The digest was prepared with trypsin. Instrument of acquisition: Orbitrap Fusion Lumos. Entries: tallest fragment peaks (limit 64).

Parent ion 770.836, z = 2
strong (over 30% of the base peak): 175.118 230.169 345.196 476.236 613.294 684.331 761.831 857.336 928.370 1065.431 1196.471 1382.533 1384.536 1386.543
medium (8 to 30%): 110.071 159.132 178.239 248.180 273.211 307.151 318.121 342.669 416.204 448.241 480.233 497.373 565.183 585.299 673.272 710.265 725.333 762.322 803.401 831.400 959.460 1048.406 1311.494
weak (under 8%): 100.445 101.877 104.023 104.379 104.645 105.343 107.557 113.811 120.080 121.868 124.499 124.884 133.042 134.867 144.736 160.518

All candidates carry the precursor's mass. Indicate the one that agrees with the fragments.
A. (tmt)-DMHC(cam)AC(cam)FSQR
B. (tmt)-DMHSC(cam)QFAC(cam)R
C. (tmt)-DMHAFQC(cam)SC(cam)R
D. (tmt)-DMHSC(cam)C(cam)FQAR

C, i.e. (tmt)-DMHAFQC(cam)SC(cam)R. b and y ions that find a matching peak: 7 for A, 7 for B, 14 for C and 7 for D.

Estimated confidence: 0.99
Peaks accounted for: b1+ 345.196; y9+ 1196.471; b4+ 684.331; b3+ 613.294; y7+ 928.370; y8+ 1065.431; b2+ 476.236; y6+ 857.336; precursor-H2O++ 761.831; cleaved tag 230.169; y1+ 175.118; a2+ 448.241; a3+ 585.299; b6++ 480.233; y5+ 710.265; b6+ 959.460; a5+ 803.401; precursor-NH3++ 762.322; b5+ 831.400; b5++ 416.204; y4-NH3+ 565.183; y2-NH3+ 318.121; imm H 110.071; y8-NH3+ 1048.406; imm C(cam) 133.042; imm F 120.080